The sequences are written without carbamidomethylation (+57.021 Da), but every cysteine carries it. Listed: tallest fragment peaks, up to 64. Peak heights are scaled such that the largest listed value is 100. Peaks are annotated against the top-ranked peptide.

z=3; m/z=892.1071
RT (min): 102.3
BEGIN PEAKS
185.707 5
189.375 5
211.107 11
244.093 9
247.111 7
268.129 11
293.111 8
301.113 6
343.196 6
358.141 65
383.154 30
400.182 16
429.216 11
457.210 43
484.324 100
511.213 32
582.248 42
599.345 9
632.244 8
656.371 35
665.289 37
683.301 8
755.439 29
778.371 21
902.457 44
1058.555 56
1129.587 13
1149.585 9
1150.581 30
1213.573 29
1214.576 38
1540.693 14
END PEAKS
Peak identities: 484.324 y4; 599.345 y5 +D; 656.371 y6 +G; 755.439 y7 +V; 1058.555 y10 +GVM[+15.9949]; 1129.587 y11 +A; 211.107 b2 +IN[-17.0265]; 268.129 b3 +G; 383.154 b4 +D; 511.213 b5 +Q; 582.248 b6 +A; 683.301 b7 +T; 665.289 b7-H2O; 778.371 b8-H2O; 244.093 int. DQ; 247.111 int. VM[+15.9949]; 293.111 int. YE; 301.113 int. GDQ; 343.196 int. TIQ
Proposed sequence: IN[-17.0265]GDQATIQVYEETAGVM[+15.9949]VGDPVLR 0.65; alternatively INGDQ[-17.0265]ATIQVYEETAGVM[+15.9949]VGDPVLR 0.05
The doubt is over which residue is modified.
Observed mass: 2673.299 Da

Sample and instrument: Organism: Sordaria macrospora. Sample conditions: strain: R19027 (wild type); genotype: wild type; genome: PRJNA391581; material: mycelium; time: 7 days; medium: BMM liquid medium; method: trypsin digestion, pH 8. Proteins were cut into peptides with trypsin.